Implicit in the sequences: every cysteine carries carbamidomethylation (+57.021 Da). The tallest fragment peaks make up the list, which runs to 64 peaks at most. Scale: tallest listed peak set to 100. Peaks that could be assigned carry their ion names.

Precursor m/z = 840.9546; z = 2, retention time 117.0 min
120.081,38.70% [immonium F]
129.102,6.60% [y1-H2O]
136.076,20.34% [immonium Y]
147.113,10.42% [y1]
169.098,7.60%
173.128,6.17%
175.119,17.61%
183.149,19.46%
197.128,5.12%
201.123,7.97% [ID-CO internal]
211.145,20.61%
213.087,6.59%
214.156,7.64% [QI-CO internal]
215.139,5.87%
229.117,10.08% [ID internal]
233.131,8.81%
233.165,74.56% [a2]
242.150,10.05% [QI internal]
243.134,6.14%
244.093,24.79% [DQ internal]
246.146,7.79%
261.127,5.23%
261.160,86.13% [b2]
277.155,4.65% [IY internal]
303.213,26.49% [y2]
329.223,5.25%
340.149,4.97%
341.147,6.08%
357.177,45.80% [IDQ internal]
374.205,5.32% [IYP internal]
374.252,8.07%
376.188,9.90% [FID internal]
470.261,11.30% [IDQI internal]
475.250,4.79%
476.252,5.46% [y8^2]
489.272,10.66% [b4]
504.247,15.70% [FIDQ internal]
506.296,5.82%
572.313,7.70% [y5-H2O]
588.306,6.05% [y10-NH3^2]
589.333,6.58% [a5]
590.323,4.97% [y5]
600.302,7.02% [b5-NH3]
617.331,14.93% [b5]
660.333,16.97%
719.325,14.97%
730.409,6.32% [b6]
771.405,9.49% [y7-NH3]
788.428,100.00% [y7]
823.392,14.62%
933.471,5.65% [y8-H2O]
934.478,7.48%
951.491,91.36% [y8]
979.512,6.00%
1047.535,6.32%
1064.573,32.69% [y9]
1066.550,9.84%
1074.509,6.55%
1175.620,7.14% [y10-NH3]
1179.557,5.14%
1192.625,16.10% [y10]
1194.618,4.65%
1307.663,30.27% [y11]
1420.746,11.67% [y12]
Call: LFIDQIYPTATDRK (confidence 99%)
PTMs: none | Monoisotopic mass: 1679.8883 Da | Precursor error: +3.8 ppm | Organism: Caenorhabditis elegans

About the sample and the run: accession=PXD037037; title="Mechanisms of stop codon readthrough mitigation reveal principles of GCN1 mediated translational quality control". Species listed for the study: Caenorhabditis elegans and Homo sapiens. Proteolysis was carried out with trypsin. Acquisition details: instrument Q Exactive HF, fragmentation HCD.